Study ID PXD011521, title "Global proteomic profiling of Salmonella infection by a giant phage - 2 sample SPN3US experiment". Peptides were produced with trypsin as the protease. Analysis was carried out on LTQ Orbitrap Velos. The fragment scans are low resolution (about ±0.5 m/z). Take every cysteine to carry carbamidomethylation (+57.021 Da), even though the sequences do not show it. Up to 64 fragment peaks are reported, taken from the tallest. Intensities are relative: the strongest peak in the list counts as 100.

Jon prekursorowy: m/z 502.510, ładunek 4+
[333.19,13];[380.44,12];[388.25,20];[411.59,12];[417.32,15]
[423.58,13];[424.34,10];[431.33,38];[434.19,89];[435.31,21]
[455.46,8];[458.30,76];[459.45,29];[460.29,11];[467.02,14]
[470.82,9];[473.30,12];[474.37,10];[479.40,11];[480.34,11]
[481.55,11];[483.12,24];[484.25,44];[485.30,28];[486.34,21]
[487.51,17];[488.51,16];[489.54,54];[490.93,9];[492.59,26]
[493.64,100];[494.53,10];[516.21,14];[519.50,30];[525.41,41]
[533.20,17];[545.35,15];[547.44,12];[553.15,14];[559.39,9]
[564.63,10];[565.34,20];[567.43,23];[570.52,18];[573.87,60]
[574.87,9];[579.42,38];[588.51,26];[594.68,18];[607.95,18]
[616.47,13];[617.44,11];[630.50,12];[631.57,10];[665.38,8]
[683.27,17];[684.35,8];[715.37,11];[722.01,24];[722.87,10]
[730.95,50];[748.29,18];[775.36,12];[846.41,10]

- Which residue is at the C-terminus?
  Arginine, i.e. R.

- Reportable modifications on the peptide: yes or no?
  No, nothing to report.

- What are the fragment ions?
  - 333.19: y3
- 434.19: y4
- 435.31: y4 iso1
- 533.20: b5
- 545.35: y10++
- 547.44: y5
- 567.43: b11++
- 573.87: y11++
- 630.50: y12++
- 730.95: b14++
- 748.29: b7
- 775.36: y7

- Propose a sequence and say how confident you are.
  FNSAITNLGNTVNNLTSAR, 99%

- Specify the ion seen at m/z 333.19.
  m/z 333.19 is labelled y3, which refers to the last 3 residues (SAR), charge 1+.